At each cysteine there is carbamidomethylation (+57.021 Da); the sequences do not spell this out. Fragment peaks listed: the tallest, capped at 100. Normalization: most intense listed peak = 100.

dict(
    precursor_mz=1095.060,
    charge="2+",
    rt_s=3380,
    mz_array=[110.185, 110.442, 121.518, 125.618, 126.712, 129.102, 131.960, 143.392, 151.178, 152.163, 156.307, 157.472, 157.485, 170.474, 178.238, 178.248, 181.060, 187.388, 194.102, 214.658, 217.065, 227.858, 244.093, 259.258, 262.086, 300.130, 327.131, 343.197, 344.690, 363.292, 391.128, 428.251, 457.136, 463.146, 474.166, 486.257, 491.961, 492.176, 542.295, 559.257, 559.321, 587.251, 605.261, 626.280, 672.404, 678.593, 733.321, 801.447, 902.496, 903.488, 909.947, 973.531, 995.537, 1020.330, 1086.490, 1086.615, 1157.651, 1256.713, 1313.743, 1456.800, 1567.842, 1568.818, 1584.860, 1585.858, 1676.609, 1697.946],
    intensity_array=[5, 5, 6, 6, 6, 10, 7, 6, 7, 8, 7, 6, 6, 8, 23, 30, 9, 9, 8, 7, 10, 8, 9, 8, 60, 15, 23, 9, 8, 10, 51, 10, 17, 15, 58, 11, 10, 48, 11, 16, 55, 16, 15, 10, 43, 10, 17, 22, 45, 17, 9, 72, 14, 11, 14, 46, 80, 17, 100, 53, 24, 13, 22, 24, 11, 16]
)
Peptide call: M[Oxidation]NETLQE[Methyl]GVALATEINNALK (prob. 0.90)
Chemical formula: C92H157N25O34S
Matched intensity: 72%
From protein: Triosephosphate isomerase (tpiA, A0A2M8TS90)
Taxon: Prevotella intermedia
Measured neutral mass: 2188.105 Da
Assigned peaks:
129.102	y1-H2O
244.093	int(NE)
262.086	b2
300.130	int(NNA)
327.131	b3-CH4SO
343.197	int(TLQ)
391.128	b3
428.251	y4-NH3
474.166	b4-H2O
486.257	int(TLQE[Methyl])
492.176	b4
542.295	y5-NH3
559.321	y5
587.251	b5-H2O
605.261	b5
672.404	y6
733.321	b6
801.447	y7
902.496	y8
973.531	y9
1086.615	y10
1157.651	y11
1256.713	y12
1313.743	y13
1456.800	y14
1567.842	y15-NH3
1584.860	y15
1585.858	y15 M+1
1697.946	y16

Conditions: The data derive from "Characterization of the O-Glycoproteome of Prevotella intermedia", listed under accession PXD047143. The sample comes from Prevotella intermedia ATCC 25611 = DSM 20706. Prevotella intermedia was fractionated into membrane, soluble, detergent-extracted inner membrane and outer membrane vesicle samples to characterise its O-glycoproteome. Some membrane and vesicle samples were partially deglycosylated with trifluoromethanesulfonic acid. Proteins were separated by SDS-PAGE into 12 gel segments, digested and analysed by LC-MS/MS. Sample conditions: strain: ATCC 25611. Enzymatic digestion was performed using trypsin. Fragmentation was carried out by HCD, with Orbitrap Fusion Lumos as the instrument.